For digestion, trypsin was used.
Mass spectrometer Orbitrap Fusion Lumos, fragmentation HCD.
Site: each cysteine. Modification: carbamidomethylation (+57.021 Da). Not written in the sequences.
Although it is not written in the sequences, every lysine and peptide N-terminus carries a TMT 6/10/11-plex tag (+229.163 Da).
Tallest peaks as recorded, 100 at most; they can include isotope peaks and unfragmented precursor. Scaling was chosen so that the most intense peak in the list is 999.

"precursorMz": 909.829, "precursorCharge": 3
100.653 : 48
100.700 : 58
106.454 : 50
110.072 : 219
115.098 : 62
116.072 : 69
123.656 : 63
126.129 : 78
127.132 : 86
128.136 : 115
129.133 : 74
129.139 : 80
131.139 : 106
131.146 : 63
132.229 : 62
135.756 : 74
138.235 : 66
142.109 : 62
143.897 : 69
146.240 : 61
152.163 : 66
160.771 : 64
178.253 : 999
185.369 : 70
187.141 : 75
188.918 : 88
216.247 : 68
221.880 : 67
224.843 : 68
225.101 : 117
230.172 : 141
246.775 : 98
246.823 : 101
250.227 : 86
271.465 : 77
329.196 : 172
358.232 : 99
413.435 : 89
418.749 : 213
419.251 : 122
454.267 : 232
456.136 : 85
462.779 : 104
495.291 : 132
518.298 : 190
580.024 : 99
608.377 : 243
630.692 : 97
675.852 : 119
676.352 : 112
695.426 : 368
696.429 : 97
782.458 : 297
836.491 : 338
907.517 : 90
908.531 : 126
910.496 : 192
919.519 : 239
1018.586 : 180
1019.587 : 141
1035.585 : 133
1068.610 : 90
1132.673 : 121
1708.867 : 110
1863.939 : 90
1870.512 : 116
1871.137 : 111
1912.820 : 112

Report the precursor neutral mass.
The value is 2726.465 Da, the product of (m/z − 1.00728) and 3.

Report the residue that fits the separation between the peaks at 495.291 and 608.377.
It works out to 113.086, which fits leucine or isoleucine (L/I) (residue mass 113.084).

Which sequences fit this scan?
  QHLLDAQAEDM[+15.9949]VIVHSPVGLPGR, 99%

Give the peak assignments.
immonium H at 110.072; reporter at 126.129; reporter at 127.132; reporter at 128.136; reporter at 129.133; reporter at 129.139; reporter at 131.139; reporter at 131.146; int(HS) at 225.101; cleaved tag at 230.172; y3 at 329.196; b1 at 358.232; b5++ at 418.749; b5++ isotope at 419.251; b6++ at 454.267; b2 at 495.291; b7++ at 518.298; b3 at 608.377; b10++ at 675.852; b10++ isotope at 676.352; y7 at 695.426; y7 isotope at 696.429; y8 at 782.458; b5 at 836.491; y9 at 919.519; y10 at 1018.586; y10 isotope at 1019.587; b7 at 1035.585

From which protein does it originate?
Probable nitronate monooxygenase (Dhaf_3815, B8FRS1), residues 212 to 234.

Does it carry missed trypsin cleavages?
Count: 0.